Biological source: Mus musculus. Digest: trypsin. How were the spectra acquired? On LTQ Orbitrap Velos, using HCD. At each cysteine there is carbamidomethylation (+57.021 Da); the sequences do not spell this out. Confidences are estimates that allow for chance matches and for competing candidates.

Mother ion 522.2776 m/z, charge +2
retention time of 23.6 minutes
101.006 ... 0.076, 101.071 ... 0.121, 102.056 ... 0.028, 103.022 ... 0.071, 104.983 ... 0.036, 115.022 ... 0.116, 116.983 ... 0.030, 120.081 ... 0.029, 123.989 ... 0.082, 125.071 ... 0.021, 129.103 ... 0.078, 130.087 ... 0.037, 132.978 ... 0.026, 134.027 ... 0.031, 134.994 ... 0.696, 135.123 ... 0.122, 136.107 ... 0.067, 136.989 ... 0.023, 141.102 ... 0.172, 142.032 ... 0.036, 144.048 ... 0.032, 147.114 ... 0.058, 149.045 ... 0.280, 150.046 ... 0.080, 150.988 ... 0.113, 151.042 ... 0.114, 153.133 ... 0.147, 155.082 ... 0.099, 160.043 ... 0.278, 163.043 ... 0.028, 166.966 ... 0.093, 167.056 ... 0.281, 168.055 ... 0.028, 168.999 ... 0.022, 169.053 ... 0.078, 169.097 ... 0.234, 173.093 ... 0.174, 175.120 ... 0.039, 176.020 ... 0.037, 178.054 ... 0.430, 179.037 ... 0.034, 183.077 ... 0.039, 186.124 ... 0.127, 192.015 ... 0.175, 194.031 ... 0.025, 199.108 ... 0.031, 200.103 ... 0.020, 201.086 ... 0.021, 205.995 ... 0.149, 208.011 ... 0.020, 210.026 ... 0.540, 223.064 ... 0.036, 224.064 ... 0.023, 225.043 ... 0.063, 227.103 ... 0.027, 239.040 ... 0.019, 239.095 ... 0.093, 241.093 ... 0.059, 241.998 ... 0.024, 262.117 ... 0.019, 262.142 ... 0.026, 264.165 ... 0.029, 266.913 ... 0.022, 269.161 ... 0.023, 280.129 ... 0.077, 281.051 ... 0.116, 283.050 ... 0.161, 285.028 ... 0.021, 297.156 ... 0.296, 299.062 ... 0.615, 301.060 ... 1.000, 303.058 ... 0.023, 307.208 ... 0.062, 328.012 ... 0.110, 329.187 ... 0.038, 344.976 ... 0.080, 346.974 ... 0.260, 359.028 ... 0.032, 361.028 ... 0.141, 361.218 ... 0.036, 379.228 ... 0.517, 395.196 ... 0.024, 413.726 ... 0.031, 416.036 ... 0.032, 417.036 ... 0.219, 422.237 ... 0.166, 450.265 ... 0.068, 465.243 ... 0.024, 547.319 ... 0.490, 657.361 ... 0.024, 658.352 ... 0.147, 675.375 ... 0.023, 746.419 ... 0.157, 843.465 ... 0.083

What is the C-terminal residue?
Lysine [K].

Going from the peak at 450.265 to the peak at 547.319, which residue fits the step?
The spacing comes out at 97.054. That corresponds to proline (P), residue mass 97.053.

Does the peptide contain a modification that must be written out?
Yes, it is modified: a heavy SILAC label on K10.

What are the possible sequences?
EAPAQPAPEK(+6)
Estimated confidence: 0.99

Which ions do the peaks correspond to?
m/z 101.071: immonium Q
m/z 102.056: a1
m/z 135.123: y1-H2O
m/z 136.107: y1-NH3
m/z 153.133: y1
m/z 173.093: a2
m/z 183.077: b2-H2O
m/z 201.086: b2
m/z 264.165: y2-H2O
m/z 280.129: b3-H2O
m/z 297.156: int. PAQ
m/z 329.187: y6-H2O^2
m/z 361.218: y3-H2O
m/z 379.228: y3
m/z 395.196: int. PAPE
m/z 413.726: y8-NH3^2
m/z 422.237: y8^2
m/z 450.265: y4
m/z 465.243: int. PAQPA
m/z 547.319: y5
m/z 657.361: y6-H2O
m/z 658.352: y6-NH3
m/z 675.375: y6
m/z 746.419: y7
m/z 843.465: y8

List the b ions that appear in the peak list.
b2.

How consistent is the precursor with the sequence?
Since the calculated m/z is 522.2768, the error works out to +1.5 ppm.

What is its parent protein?
Splicing factor 3A subunit 2 (Sf3a2, G3UVU2), residues 92 to 101.

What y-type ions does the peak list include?
y1, y3, y4, y5, y6, y7 and y8.